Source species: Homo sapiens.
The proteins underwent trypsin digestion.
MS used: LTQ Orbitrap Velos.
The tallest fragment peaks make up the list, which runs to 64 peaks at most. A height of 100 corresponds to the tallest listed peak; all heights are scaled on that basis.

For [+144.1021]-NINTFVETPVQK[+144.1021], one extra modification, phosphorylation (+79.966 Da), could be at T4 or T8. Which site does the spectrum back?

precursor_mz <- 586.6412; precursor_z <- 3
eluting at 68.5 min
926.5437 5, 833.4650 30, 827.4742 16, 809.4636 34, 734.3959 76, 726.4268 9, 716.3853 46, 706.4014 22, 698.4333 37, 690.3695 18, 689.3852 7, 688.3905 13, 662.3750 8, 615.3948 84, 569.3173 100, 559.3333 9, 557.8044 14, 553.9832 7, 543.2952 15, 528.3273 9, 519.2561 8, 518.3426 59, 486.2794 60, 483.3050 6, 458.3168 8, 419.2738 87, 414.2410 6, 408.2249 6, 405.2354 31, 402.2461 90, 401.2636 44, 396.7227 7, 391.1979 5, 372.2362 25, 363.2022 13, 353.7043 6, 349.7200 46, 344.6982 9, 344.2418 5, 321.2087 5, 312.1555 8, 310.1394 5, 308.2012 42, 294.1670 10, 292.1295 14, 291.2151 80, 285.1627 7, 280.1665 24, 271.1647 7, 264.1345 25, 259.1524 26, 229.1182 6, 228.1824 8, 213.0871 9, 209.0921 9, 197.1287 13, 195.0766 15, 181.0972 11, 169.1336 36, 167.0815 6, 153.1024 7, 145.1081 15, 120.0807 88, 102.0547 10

Site assignment: T8 ([+144.1021]-NINTFVET[+79.9663]PVQK[+144.1021]). The signal assigned to b5 at 734.3959 and b6 at 833.4650 is compatible with T8 and not with T4.

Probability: 99%
Ions assigned: 569.3173 = b4-H2O, 402.2461 = y2-NH3, 120.0807 = imm. F, 419.2738 = y2, 615.3948 = y4, 291.2151 = y1, 734.3959 = b5, 486.2794 = b3, 518.3426 = y3, 716.3853 = b5-H2O, 349.7200 = y5-H3PO4++, 401.2636 = y2-H2O, 308.2012 = y4++, 698.4333 = y5-H3PO4, 169.1336 = int PV-CO, 833.4650 = b6, 259.1524 = b1, 372.2362 = b2, 706.4014 = a5, 827.4742 = y6-H3PO4, 145.1081 = cleaved tag, 197.1287 = int PV, 102.0547 = imm. E, 553.9832 = p-H3PO4+++, 229.1182 = int VE, 414.2410 = y6-H3PO4++, 344.2418 = a2, 926.5437 = y7-H3PO4